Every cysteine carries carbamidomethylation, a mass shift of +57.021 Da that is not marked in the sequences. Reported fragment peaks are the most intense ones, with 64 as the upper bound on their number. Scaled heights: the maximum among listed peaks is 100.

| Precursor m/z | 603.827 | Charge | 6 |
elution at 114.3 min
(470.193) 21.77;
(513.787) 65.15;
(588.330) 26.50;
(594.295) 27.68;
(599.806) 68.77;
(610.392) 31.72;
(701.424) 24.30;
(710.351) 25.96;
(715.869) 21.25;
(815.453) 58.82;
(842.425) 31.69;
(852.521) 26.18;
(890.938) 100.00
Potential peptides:
  TAKPVILEPMMLVTITVPEENLGDVMGHVTARR, 60%
  none of these, 40%
Annotation: 513.787: y9^2+, 594.295: y16^3+, 599.806: y11^2+, 610.392: b6, 842.425: y15^2+, 852.521: b8, 890.938: y16^2+

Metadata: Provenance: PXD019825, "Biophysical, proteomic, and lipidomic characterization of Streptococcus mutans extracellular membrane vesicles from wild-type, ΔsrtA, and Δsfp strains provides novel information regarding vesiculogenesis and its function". Derived from Streptococcus mutans serotype C. Recorded for this sample: material: cytoplasmic membrane; medium: Terleckyj defined medium; genotype: srtA deletion. Cleaved with trypsin. Spectra were acquired on Q Exactive HF.